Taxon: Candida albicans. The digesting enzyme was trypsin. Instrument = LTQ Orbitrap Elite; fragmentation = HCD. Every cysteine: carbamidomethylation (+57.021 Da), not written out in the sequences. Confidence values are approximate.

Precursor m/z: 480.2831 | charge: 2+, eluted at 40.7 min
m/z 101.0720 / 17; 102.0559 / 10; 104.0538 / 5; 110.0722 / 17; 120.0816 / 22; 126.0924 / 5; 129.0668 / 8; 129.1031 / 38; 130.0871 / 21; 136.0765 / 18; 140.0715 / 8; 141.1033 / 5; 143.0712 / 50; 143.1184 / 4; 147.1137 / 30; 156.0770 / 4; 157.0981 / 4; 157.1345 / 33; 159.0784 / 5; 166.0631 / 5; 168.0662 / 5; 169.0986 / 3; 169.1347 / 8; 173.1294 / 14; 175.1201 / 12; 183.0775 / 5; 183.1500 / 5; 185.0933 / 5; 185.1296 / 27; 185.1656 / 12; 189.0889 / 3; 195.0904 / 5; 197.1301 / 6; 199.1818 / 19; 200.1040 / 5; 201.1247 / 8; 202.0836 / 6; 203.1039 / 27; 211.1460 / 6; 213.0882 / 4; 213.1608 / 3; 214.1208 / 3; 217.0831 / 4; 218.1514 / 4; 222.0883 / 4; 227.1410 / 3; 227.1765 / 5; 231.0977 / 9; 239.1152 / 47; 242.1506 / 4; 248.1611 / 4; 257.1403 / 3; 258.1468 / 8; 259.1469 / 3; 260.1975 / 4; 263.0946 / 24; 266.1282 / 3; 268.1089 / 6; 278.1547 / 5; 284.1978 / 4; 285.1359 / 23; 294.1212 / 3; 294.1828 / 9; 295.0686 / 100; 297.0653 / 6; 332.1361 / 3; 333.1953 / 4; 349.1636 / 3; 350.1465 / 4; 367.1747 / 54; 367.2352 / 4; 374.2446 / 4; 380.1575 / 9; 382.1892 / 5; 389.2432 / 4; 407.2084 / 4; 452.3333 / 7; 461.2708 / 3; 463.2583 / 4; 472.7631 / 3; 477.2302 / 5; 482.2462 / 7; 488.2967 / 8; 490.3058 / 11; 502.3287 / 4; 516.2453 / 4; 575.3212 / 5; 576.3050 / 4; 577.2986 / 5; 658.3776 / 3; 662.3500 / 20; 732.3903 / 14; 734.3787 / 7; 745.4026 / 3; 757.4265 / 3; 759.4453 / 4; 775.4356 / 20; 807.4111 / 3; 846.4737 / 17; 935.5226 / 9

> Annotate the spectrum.
y1 at 147.1137, y2 at 260.1975, y3 at 374.2446, y4 at 461.2708, y5 at 575.3212, y6 at 662.3500, y7 at 775.4356, y8 at 846.4737, b2 at 185.1296, y1-H2O at 129.1031, y1-NH3 at 130.0871, y7-H2O at 757.4265, b4-H2O at 367.2352, a2 at 157.1345

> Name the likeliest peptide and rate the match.
1) IALSNSNLK [99%]

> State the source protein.
Uncharacterized protein (NSG2, A0A1D8PJM6), residues 7 to 15.

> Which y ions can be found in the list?
y1, y2, y3, y4, y5, y6, y7 and y8.